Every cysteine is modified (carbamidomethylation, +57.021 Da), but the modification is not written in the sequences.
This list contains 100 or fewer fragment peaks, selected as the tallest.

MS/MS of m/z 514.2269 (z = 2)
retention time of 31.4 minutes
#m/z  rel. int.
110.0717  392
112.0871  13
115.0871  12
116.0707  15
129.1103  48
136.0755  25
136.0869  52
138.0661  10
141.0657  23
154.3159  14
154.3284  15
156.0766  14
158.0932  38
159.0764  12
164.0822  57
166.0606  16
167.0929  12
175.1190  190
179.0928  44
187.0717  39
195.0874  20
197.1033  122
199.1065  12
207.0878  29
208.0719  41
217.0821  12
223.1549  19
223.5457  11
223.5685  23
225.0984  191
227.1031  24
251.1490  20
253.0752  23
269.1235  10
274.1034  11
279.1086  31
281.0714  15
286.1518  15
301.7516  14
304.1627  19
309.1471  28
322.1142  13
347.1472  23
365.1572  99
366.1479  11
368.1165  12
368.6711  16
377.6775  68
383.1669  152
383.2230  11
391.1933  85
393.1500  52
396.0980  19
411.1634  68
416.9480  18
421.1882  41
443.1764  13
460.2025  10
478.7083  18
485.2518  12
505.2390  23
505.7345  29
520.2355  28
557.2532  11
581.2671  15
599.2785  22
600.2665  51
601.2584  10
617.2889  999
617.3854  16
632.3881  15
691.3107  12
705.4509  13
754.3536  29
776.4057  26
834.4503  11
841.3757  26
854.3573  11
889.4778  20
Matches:
- ADSHPESER	99%
Mods: none
Chemical formula: C40H62N14O18
Calculated mass: 1026.4367 Da
Mass error: +2.5 ppm
Explained intensity: 73%
Bonds covered: 8 of 8
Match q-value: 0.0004
Protein: Spectrin beta chain, non-erythrocytic 1 (SPTBN1, Q01082)
Position in protein: 1660-1668
Organism: Homo sapiens
Peptide ends: one end was not made by the enzyme
Annotation:
y(1): 175.1190
y(2): 304.1627
y(3): 391.1933
y(4): 520.2355
y(5): 617.2889
y(5)^2: 309.1471
y(6): 754.3536
y(6)^2: 377.6775
y(7): 841.3757
y(7)^2: 421.1882
y(8)^2: 478.7083
b(2): 187.0717
b(3): 274.1034
b(4): 411.1634
y(1)-17: 158.0932
y(2)-18: 286.1518
y(5)-18: 599.2785
y(5)-17: 600.2665
y(6)-18^2: 368.6711
b(4)-18: 393.1500
a(2): 159.0764
a(4): 383.1669
int(SH-28): 197.1033
int(PE-28): 199.1065
int(SH-18): 207.0878
int(ES): 217.0821
int(SH): 225.0984
int(PE): 227.1031
int(PESE): 443.1764
immonium H: 110.0717
immonium R-17: 112.0871

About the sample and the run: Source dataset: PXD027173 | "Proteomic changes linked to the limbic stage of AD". Organism: Homo sapiens. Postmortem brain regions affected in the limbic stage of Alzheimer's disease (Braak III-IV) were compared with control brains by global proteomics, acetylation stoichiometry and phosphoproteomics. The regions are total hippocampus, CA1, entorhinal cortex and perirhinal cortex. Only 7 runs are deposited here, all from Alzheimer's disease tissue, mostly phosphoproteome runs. The sample was digested using trypsin. Spectra were recorded on Q Exactive HF using HCD fragmentation.